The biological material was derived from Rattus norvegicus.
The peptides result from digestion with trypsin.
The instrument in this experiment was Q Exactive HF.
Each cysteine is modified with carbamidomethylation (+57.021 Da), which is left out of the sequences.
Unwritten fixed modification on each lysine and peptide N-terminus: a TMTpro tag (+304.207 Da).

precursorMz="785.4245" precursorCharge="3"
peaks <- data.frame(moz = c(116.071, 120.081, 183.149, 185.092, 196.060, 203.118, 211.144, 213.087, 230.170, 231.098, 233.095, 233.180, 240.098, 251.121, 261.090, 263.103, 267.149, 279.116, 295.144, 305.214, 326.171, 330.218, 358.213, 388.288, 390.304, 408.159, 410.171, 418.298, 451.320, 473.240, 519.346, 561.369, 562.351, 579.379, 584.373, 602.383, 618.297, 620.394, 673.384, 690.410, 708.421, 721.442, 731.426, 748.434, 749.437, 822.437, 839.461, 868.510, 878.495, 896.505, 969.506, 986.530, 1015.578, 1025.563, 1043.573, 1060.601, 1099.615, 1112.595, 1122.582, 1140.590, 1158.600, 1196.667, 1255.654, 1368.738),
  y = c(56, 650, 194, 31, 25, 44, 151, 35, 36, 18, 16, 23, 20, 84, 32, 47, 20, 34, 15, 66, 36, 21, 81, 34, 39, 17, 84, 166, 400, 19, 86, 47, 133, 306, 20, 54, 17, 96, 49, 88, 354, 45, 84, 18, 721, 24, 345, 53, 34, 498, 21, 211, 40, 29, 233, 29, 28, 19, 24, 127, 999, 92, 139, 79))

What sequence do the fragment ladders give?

At charge 3+, a precursor m/z of 785.4245 gives a neutral mass of 2353.252 Da.

Beginning at water plus a proton (19.018), read the y ions from the C-terminus:
y1 451.320: +432.302 = K(+304.21)
y2 579.379: +128.059 = Q
y3 708.421: +129.042 = E
y4 839.461: +131.040 = M
y5 986.530: +147.069 = F
y6 1099.615: +113.085 = L/I
y7 1196.667: +97.052 = P
How far from the last y ion to MH+? 1157.59 = a gap, left open

The b series is read from the N-terminus and starts from a proton (1.007):
b1 418.298: +417.291 = L/I with the terminal +304.21
b2 519.346: +101.048 = T
b3 620.394: +101.048 = T
b4 749.437: +129.043 = E
b5 896.505: +147.068 = F
b6 1043.573: +147.068 = F
b7 1158.600: +115.027 = D
b8 1255.654: +97.054 = P
b9 1368.738: +113.084 = L/I

For the matched peptide, ITTEFFDPLFMEQK, the calculated mass is 2353.253 Da. Telling L from I takes more than these masses.

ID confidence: confident, 99%
Annotation:
- F immonium, 120.081
- internal-PL-CO, 183.149
- internal-DP-CO, 185.092
- internal-PL, 211.144
- internal-DP, 213.087
- internal-TE, 231.098
- internal-ME-CO, 233.095
- internal-FM-CO, 251.121
- internal-ME, 261.090
- internal-FD, 263.103
- internal-FF-CO, 267.149
- internal-FM, 279.116
- internal-FF, 295.144
- intact tag, 305.214
- internal-DPL, 326.171
- internal-PLF, 358.213
- a1, 390.304
- internal-FME, 408.159
- internal-FFD, 410.171
- b1, 418.298
- y1, 451.320
- internal-FDPL, 473.240
- b2, 519.346
- y2-H2O, 561.369
- y2-NH3, 562.351
- y2, 579.379
- b3-H2O, 602.383
- internal-PLFME, 618.297
- b3, 620.394
- y3-H2O, 690.410
- y3, 708.421
- a4, 721.442
- b4-H2O, 731.426
- b4, 749.437
- y4-NH3, 822.437
- y4, 839.461
- a5, 868.510
- b5-H2O, 878.495
- b5, 896.505
- y5-NH3, 969.506
- y5, 986.530
- a6, 1015.578
- b6-H2O, 1025.563
- b6, 1043.573
- y6, 1099.615
- b7-H2O, 1140.590
- b7, 1158.600
- y7, 1196.667
- b8, 1255.654
- b9, 1368.738